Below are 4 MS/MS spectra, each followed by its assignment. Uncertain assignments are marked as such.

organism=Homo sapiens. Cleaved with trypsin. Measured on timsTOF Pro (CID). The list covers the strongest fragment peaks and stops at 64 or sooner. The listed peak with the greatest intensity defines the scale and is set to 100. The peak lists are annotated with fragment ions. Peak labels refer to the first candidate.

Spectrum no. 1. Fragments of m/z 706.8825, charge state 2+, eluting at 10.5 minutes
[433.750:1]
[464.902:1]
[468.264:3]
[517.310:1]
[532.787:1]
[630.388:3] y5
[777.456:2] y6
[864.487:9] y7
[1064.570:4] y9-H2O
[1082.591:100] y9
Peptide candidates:
1. CVKAFSFVKDLR 90%
Source protein: Zinc finger protein 878 (ZNF878, C9JN71)

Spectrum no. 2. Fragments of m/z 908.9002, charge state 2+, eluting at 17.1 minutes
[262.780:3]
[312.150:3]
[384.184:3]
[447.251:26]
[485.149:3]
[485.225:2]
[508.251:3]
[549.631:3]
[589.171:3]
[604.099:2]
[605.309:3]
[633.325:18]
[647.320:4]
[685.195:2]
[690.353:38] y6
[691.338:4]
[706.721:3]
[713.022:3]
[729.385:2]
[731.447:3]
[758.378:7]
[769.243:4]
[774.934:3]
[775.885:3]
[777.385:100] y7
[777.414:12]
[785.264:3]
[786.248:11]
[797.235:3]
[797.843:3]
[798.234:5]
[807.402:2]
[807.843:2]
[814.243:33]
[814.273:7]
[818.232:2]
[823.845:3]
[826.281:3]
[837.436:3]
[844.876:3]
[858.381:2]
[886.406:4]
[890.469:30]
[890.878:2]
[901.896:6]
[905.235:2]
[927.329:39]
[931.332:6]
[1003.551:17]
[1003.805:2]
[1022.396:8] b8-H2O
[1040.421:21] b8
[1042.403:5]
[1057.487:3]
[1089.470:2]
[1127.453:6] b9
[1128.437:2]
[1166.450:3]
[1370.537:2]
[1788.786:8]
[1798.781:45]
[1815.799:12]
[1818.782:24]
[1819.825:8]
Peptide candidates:
1. MKDM[+15.9949]QM[+15.9949]DKSELGCLR 35%
2. M[+15.9949]KDMQM[+15.9949]DKSELGCLR 15%
3. M[+15.9949]KDM[+15.9949]QMDKSELGCLR 10%
These differ only in where the modification sits.

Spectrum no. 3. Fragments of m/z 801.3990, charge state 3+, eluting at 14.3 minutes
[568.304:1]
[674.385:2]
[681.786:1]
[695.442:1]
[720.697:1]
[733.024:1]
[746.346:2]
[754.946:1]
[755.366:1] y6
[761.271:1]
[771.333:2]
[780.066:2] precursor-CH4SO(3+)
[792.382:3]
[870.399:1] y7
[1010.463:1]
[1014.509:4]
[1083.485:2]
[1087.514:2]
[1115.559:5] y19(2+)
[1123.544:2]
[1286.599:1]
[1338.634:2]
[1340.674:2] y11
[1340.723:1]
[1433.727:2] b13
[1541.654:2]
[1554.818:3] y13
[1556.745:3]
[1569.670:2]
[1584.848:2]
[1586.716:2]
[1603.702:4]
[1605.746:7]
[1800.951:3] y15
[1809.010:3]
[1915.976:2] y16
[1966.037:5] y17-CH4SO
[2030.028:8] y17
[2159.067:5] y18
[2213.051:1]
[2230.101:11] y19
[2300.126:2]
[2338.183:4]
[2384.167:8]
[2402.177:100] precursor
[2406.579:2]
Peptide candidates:
1. TAAENDFVTLKKDVDNAYM[+15.9949]IK 99%
Source protein: Keratin, type II cytoskeletal 2 epidermal (KRT2, P35908)
Stretches of unproven order: T1-A2, F7-V8, T9-L10, K11-D13, N16-K21

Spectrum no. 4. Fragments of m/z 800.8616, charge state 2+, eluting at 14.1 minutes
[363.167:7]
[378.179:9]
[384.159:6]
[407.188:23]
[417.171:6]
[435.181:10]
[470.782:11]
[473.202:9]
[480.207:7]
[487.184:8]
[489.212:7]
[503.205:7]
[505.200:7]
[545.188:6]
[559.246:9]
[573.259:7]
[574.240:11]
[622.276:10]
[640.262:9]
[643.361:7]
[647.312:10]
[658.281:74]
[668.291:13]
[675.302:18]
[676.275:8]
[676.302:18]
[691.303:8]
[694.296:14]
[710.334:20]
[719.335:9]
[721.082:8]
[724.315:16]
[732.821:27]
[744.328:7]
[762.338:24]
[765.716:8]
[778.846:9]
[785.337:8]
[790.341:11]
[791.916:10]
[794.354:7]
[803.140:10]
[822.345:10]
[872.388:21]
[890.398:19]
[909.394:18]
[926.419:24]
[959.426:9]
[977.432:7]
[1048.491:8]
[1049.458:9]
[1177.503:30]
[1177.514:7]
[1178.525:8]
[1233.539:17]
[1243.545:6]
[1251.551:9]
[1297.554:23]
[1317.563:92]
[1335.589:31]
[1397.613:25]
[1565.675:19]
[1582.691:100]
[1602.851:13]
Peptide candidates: unidentified